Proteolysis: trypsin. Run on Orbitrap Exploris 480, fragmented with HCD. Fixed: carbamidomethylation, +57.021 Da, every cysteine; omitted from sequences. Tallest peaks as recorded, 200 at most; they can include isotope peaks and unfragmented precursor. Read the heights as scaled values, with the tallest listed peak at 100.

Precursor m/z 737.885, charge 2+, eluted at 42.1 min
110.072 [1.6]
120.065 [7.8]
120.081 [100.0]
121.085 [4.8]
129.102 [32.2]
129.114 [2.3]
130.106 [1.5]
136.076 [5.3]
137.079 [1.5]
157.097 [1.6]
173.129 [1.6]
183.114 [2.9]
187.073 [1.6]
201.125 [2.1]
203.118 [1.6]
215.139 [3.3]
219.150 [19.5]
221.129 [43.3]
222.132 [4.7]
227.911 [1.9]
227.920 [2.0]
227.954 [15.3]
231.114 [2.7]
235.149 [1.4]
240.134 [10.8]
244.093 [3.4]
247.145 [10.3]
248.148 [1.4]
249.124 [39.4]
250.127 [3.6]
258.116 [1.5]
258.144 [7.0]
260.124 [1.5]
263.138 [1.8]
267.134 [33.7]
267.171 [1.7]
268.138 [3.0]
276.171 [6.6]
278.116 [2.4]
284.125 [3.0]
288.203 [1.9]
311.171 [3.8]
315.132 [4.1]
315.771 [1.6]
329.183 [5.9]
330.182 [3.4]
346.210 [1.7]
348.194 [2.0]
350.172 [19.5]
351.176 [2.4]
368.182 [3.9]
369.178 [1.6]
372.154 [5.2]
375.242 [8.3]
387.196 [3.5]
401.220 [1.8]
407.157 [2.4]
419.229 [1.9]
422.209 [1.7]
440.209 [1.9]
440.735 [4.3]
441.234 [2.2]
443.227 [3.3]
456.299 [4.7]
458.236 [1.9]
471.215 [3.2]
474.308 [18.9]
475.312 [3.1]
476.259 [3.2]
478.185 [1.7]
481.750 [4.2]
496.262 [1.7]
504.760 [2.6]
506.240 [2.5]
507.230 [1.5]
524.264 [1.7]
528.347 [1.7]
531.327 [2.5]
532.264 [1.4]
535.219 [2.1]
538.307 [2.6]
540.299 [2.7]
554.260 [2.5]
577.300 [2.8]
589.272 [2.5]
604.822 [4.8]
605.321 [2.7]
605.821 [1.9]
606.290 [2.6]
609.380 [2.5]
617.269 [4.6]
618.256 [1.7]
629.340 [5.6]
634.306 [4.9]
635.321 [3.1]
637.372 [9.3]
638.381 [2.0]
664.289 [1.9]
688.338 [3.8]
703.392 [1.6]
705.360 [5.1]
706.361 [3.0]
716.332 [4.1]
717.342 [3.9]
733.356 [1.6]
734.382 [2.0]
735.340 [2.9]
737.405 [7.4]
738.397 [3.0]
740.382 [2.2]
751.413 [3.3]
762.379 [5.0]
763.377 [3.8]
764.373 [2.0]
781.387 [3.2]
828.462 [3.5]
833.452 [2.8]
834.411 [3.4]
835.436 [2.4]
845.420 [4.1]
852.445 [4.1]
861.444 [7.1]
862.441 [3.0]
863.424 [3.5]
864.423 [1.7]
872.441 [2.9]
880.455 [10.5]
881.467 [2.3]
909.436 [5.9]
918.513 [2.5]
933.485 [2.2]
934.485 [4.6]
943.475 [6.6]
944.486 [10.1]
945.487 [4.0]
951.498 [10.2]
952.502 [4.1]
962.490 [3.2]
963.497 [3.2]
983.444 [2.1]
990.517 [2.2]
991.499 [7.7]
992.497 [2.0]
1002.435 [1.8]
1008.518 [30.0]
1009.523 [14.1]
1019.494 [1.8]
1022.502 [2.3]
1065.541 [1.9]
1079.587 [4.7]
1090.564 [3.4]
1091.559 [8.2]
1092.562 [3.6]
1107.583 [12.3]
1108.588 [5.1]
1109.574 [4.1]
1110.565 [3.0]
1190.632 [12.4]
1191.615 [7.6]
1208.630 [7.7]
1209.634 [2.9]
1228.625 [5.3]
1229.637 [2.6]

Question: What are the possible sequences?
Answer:
1) VFKVYNEAGVTFT: secure, 99%

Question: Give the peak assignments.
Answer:
- 120.081: F immonium
- 249.124: y2-H2O
- 267.134: y2
- 129.102: internal-GV-CO
- 1008.518: b9
- 219.150: a2
- 350.172: y3-H2O
- 474.308: b4
- 1009.523: b9 M+1
- 1190.632: b11-H2O
- 1107.583: b10
- 240.134: internal-GVT-H2O
- 880.455: b7
- 247.145: b2
- 951.498: b8
- 637.372: b5
- 375.242: b3
- 120.065: y1
- 991.499: b9-NH3
- 1208.630: b11
- 1191.615: b11-NH3
- 258.144: internal-GVT
- 276.171: internal-FK
- 329.183: internal-AGVT
- 1228.625: y11
- 136.076: Y immonium
- 372.154: internal-NEAG
- 1108.588: b10 M+1
- 604.822: b11 2+
- 121.085: F immonium M+1
- 1079.587: a10
- 456.299: b4-H2O
- 440.735: b7 2+
- 952.502: b8 M+1
- 315.132: internal-NEA
- 368.182: y3
- 688.338: y12 2+
- 250.127: y2-H2O M+1
- 863.424: b7-NH3
- 244.093: internal-NE
- 330.182: internal-VTF-H2O
- 1090.564: b10-NH3
- 751.413: b6
- 476.259: b8 2+
- 475.312: b4 M+1
- 268.138: y2 M+1
- 1209.634: b11 M+1
- 183.114: internal-VT-H2O
- 577.300: y6-H2O
- 605.321: b11 2+ M+1
- 538.307: internal-FKVY
- 504.760: b9 2+
- 1229.637: y11 M+1
- 609.380: a5
- 351.176: y3-H2O M+1
- 407.157: internal-YNE
- 278.116: internal-YN
- 441.234: b7 2+ M+1
- 933.485: b8-H2O
- 990.517: b9-H2O
- 201.125: internal-VT
- 983.444: y9-H2O
- 734.382: b6-NH3
- 992.497: b9-NH3 M+1
- 638.381: b5 M+1
- 348.194: internal-VTF
- 605.821: b11 2+ M+2
- 263.138: internal-VY
- 864.423: b7-NH3 M+1
- 524.264: y5
- 157.097: internal-GV
- 173.129: internal-VT-CO
- 130.106: internal-GV-CO M+1
- 137.079: Y immonium M+1
- 248.148: b2 M+1

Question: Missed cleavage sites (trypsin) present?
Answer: No cut occurred after K3, so the count is 1.

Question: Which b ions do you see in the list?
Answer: b2, b3, b4, b5, b6, b7, b8, b9, b10 and b11.